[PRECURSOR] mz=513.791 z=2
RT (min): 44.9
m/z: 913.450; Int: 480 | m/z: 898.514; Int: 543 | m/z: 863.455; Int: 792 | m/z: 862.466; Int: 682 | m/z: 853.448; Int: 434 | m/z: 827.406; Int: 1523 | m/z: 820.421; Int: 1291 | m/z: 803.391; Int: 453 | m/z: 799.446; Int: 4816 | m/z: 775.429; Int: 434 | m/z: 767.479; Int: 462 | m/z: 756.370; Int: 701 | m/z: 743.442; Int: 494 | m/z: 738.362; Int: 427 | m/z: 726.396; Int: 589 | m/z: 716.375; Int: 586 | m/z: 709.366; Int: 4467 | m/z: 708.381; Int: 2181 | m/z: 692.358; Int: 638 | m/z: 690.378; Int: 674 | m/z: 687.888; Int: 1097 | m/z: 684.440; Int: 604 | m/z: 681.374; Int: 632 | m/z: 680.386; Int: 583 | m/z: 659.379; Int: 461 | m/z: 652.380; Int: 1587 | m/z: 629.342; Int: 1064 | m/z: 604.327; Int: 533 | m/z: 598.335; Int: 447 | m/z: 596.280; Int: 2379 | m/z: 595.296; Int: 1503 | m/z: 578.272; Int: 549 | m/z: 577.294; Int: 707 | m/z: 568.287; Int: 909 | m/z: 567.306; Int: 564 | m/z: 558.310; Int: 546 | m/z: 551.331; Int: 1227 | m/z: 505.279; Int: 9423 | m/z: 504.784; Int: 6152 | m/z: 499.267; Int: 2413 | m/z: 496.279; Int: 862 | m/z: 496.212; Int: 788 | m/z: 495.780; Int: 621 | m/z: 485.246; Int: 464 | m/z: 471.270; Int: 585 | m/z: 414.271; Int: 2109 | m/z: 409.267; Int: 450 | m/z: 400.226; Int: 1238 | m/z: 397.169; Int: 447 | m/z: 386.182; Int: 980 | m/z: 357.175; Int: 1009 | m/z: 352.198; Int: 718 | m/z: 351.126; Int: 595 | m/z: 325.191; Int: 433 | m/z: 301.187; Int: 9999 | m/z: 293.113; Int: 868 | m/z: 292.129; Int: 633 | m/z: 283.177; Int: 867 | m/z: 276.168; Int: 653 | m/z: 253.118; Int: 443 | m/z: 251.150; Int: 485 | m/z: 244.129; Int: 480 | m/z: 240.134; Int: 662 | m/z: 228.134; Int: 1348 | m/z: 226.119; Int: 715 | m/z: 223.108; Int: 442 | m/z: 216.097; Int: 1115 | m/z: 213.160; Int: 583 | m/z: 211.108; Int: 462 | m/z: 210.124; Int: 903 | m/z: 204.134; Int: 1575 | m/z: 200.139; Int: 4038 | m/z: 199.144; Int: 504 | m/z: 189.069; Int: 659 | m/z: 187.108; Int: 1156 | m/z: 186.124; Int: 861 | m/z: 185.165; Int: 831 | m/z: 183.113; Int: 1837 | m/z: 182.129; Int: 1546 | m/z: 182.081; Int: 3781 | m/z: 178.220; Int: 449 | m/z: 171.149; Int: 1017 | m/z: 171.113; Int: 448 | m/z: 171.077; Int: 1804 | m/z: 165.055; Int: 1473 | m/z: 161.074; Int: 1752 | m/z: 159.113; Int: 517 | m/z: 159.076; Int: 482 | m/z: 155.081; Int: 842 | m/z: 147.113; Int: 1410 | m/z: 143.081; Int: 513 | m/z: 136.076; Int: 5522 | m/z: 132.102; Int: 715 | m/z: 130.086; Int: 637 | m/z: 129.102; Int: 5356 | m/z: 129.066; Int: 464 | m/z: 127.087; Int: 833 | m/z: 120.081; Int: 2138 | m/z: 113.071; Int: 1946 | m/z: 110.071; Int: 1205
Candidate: QVFTHLPGK - 0.99
Chemical formula: C48H75N13O12; Calculated mass: 1025.5658 Da; Bonds covered: 8 of 8; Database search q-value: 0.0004; Protein: Exocyst complex component 6 (EXOC6, Q8TAG9); Measured neutral mass: 1025.567 Da; Order not fixed by the main ion series: none
Fragment matches:
* 110.071 = imm. H
* 120.081 = imm. F
* 127.087 = int(PG-CO)
* 129.102 = y1-H2O
* 130.086 = y1-NH3
* 147.113 = y1
* 155.081 = int(PG)
* 186.124 = y2-H2O
* 187.108 = y2-NH3
* 200.139 = a2
* 204.134 = y2
* 210.124 = b2-H2O
* 211.108 = b2-NH3
* 228.134 = b2
* 251.150 = int(HL)
* 276.168 = y5^2
* 283.177 = y3-H2O
* 301.187 = y3
* 352.198 = int(THL)
* 386.182 = int(FTH)
* 400.226 = y7^2
* 414.271 = y4
* 499.267 = int(FTHL)
* 504.784 = precursor-H2O^2
* 505.279 = precursor-NH3^2
* 551.331 = y5
* 595.296 = b5-H2O
* 596.280 = b5-NH3
* 652.380 = y6
* 708.381 = b6-H2O
* 709.366 = b6-NH3
* 726.396 = b6
* 799.446 = y7
* 898.514 = y8

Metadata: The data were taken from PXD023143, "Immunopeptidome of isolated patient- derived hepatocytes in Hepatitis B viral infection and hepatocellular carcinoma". The sample originates from Homo sapiens. The sample: extract: HLA-I bound peptides (immunoprecipitation). Undigested sample; no protease applied. Instrument = Orbitrap Fusion Lumos; fragmentation = HCD.